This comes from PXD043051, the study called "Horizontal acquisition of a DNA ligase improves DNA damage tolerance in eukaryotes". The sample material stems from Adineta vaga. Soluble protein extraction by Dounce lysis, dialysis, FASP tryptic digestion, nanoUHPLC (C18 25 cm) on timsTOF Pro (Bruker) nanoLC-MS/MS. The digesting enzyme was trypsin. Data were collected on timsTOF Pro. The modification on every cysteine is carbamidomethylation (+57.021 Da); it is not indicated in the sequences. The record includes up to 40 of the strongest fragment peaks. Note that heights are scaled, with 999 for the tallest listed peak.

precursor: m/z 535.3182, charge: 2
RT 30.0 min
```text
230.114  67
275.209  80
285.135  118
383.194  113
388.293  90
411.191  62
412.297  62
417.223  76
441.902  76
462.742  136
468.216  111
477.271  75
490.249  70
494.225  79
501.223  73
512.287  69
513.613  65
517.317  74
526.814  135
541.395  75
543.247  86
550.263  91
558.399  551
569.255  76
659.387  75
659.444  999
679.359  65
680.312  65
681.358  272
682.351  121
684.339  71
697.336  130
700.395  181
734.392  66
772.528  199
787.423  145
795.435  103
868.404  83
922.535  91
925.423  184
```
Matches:
1. (pyro)-QGELTGLLKK, confident
Elemental formula: C48H84N12O15
Theoretical neutral mass: 1068.6179 Da
Error: +3.7 ppm
Intensity explained: 46%
Stretches of unproven order: Q1-E3
Fragment matches: {"y2": 275.21, "a4": 383.19, "y3": 388.29, "b4": 411.19, "b5-H2O": 494.23, "y5": 558.40, "b6": 569.26, "y6": 659.44, "b7": 682.35, "y7": 772.53, "b8": 795.44}
Probable co-eluting peptide: FHSPIDDIK, charge 2, m/z 536.28; its peaks: b2 285.14, y4 490.25, b6 697.34, y6 700.40, y7 787.42